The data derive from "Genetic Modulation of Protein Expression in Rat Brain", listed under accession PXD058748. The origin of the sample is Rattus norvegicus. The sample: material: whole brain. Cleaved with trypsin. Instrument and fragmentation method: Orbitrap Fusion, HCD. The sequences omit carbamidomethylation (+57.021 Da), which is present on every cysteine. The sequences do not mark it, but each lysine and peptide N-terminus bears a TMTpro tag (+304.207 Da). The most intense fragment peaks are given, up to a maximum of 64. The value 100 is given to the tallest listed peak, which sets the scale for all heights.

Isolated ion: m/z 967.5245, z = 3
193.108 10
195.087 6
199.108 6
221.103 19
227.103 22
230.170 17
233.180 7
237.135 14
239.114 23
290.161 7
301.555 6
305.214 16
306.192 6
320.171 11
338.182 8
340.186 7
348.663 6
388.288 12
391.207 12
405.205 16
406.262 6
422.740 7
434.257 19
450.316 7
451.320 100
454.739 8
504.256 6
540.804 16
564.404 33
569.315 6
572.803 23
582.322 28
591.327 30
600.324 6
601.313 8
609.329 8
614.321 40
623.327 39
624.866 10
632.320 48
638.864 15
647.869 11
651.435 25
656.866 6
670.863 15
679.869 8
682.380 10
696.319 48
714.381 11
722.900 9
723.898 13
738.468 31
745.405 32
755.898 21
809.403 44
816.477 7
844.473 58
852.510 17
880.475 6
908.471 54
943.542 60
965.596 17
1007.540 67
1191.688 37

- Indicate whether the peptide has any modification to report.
  Yes, it bears oxidation on M2.

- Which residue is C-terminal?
  Lysine (K).

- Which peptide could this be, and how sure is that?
  EM(ox)DIVVHTLSTYPELNSSIK (99%)

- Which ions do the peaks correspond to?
  451.320 y1 | 564.404 y2 | 651.435 y3 | 738.468 y4 | 852.510 y5 | 965.596 y6 | 1191.688 y8 | 434.257 b1 | 696.319 b3 | 809.403 b4 | 908.471 b5 | 1007.540 b6 | 572.803 b7(2+) | 623.327 b8(2+) | 679.869 b9(2+) | 632.320 b3-64 | 745.405 b4-64 | 844.473 b5-64 | 943.542 b6-64 | 614.321 b8-18(2+) | 670.863 b9-18(2+) | 714.381 b10-18(2+) | 406.262 a1 | 880.475 a5 | 199.108 internal PE-28 | 221.103 internal HT-18 | 227.103 internal PE | 237.135 internal VH | 239.114 internal HT | 320.171 internal VHT-18 | 338.182 internal VHT | 340.186 internal PEL | 305.214 cleaved tag

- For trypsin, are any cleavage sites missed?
  Zero.